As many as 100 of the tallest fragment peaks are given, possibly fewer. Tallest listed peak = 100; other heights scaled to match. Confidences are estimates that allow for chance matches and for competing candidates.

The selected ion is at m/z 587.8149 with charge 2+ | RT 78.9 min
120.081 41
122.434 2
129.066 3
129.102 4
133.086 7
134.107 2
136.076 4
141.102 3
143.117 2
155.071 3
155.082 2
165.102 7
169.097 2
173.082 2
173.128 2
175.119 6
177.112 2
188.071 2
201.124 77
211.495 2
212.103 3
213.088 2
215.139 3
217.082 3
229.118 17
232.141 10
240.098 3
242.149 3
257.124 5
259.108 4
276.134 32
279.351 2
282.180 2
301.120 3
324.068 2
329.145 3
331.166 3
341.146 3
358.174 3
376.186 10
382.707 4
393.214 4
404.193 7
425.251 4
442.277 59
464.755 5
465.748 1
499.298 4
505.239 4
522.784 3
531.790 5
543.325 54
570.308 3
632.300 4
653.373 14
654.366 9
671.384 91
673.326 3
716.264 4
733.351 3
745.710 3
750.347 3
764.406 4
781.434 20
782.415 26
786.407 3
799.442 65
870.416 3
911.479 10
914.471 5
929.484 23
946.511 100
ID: DIFQQTPLGR (prob. 0.99)
PTMs: none
Monoisotopic mass: 1173.6142 Da
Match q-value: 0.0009
Protein: E3 ubiquitin-protein ligase RNF213 (RNF213, Q63HN8)
Location: 3741-3750
Organism: Homo sapiens
Neutral mass: 1173.615 Da
Residues whose order the peaks leave open: D1-I2, P7-L8
Peak labels: 120.081 imm(F) | 175.119 y1 | 201.124 a2 | 229.118 b2 | 232.141 y2 | 257.124 internal QQ | 276.134 internal FQ | 358.174 b3-H2O | 376.186 b3 | 404.193 internal FQQ | 425.251 y4-NH3 | 442.277 y4 | 464.755 y8-H2O^2 | 505.239 internal FQQT | 543.325 y5 | 632.300 b5 | 653.373 y6-H2O | 671.384 y6 | 733.351 b6 | 781.434 y7-H2O | 782.415 y7-NH3 | 799.442 y7 | 929.484 y8-NH3 | 946.511 y8

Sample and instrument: Species of origin: Homo sapiens. Sample conditions: material: primary tumor tissue (colon); clinical group: colorectal adenocarcinoma; extract: HLA class I peptides (W6/32 immunoprecipitation). No protease was used to prepare these peptides. Spectra from Orbitrap Ascend.